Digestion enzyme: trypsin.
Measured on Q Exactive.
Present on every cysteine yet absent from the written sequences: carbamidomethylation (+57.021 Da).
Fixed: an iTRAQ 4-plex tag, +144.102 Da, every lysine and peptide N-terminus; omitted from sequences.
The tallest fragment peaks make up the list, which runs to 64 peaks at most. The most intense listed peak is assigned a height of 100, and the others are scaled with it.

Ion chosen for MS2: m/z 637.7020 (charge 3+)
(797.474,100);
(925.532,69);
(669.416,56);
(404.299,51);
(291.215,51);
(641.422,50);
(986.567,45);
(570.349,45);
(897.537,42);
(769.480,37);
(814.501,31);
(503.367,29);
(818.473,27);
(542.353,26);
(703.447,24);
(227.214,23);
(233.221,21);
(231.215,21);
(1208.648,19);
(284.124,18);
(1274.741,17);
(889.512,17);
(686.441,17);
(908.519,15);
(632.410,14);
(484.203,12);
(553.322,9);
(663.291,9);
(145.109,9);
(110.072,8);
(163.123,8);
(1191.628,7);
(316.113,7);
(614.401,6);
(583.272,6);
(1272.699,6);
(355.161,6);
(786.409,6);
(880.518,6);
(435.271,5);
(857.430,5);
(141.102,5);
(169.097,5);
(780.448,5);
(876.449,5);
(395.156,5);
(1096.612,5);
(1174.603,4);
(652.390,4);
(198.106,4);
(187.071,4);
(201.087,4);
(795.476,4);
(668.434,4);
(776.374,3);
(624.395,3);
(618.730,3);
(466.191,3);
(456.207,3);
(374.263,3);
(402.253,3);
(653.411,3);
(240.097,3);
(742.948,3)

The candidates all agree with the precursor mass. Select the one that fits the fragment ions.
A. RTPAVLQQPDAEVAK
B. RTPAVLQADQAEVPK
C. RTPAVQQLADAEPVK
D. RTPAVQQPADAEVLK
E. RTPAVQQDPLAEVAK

D, i.e. RTPAVQQPADAEVLK. Matches (b and y ions) = 4 for A, 5 for B, 7 for C, 13 for D and 7 for E.

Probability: 0.99
Marked peaks:
- y1 +K, 291.215
- y2 +L, 404.299
- y3 +V, 503.367
- y4 +E, 632.410
- y5 +A, 703.447
- y6 +D, 818.473
- y7 +A, 889.512
- y8 +P, 986.567
- b4, 570.349
- b5 +V, 669.416
- b6 +Q, 797.474
- b7 +Q, 925.532
- b10 +PAD, 1208.648
- y4-H2O, 614.401
- y9-H2O, 1096.612
- b4-NH3, 553.322
- b5-NH3, 652.390
- b6-NH3, 780.448
- b10-NH3, 1191.628
- a2, 374.263
- a4, 542.353
- a5, 641.422
- a6, 769.480
- a7, 897.537
- int PA-CO, 141.102
- int PA, 169.097
- int AD, 187.071
- int AE, 201.087
- int PAD, 284.124
- int DAE, 316.113
- int PADA, 355.161
- int PADAE, 484.203
- int PADAEV, 583.272
- cleaved tag, 145.109